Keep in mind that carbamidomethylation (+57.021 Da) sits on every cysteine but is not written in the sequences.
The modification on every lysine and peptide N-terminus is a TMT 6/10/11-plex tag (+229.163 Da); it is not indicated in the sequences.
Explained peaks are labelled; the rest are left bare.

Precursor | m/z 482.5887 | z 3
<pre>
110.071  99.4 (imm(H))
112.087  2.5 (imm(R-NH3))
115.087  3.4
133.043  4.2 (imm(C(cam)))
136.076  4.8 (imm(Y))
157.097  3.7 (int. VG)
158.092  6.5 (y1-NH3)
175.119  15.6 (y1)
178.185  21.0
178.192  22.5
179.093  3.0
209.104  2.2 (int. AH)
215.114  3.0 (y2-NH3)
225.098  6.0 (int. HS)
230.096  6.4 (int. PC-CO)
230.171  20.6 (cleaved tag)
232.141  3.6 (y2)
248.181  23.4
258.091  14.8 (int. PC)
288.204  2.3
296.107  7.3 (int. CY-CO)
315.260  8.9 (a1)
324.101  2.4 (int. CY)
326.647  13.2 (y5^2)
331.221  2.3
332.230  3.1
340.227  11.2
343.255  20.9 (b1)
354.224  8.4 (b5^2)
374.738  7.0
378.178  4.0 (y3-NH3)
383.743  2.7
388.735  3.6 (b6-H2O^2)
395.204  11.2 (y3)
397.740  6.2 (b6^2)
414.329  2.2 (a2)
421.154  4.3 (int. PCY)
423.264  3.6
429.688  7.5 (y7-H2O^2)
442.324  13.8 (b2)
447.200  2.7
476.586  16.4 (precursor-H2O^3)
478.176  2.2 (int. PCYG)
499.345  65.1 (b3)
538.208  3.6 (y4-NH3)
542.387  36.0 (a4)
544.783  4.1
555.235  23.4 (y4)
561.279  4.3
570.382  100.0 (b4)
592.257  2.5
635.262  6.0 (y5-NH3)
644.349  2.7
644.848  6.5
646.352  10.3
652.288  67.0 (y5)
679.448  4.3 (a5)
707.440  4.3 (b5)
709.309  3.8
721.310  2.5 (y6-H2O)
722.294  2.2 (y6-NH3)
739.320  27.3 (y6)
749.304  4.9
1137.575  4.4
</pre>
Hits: {"LVGAHSPCYGR": "99%"}
Mods: only the fixed ones | Precursor error: -0.4 ppm | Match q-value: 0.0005 | Protein: Scavenger receptor cysteine-rich type 1 protein M160 (CD163L1, Q9NR16) | Protein positions: 478-488 | Protein's organism: Homo sapiens | Precursor neutral mass: 1444.744 Da

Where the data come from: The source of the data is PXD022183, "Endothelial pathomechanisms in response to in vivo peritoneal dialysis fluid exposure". organism=Homo sapiens. Enzyme: trypsin. These are HCD spectra acquired on Q Exactive.